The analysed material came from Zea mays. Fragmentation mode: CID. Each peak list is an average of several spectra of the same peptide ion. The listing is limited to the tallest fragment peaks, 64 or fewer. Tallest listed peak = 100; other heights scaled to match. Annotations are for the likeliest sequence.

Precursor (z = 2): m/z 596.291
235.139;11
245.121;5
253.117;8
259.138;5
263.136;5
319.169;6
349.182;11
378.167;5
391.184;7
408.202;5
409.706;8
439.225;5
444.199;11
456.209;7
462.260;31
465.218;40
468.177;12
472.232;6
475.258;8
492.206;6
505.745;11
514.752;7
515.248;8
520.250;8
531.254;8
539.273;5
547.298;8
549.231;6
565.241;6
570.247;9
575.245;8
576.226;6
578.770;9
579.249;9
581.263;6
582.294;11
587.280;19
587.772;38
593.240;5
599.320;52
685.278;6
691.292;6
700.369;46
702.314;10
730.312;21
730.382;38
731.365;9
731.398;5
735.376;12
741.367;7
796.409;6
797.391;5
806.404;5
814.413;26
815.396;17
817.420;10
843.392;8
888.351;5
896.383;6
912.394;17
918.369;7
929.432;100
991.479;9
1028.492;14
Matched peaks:
349.182,y3
462.260,y4
599.320,y5
700.369,y6
814.413,y7
929.432,y8
465.218,y8^2
1028.492,y9
514.752,y9^2
263.136,b2
378.167,b3
492.206,b4
593.240,b5
730.312,b6
843.392,b7
582.294,y5-17
796.409,y7-18
797.391,y7-17
456.209,y8-18^2
505.745,y9-18^2
245.121,b2-18
575.245,b5-18
576.226,b5-17
912.394,b8-18
235.139,a2
702.314,a6
815.396,a7
587.280,precursor-18^2
587.772,precursor-17^2
439.225,int. THLS
468.177,int. N[Deamidated]NTH
515.248,y9^2 13C
Peptide matches:
1. YVN[Deamidated]NTHLSSR (0.75)
2. YVNN[Deamidated]THLSSR (0.20)
Localization is not certain.